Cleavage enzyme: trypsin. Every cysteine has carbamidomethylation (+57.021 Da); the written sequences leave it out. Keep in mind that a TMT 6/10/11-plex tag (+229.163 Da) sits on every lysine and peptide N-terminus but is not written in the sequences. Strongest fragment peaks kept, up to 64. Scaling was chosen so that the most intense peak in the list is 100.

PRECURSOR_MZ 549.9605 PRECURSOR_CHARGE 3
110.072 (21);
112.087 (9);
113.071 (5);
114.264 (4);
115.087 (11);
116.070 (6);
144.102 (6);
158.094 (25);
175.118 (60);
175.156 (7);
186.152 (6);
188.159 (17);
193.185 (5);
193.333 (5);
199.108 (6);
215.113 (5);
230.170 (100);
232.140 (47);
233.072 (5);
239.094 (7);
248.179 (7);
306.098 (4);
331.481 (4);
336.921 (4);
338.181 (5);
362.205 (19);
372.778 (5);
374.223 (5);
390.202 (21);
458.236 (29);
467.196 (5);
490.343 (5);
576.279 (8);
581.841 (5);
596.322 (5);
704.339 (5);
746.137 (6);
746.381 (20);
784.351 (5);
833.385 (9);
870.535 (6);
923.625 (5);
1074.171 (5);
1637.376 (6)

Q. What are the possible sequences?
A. CWQEKPEGR [firm]

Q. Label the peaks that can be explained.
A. 112.087 imm R-NH3; 158.094 y1-NH3; 175.118 y1; 215.113 y2-NH3; 230.170 whole tag; 232.140 y2; 362.205 a1; 390.202 b1; 458.236 y4; 576.279 b2; 704.339 b3; 833.385 b4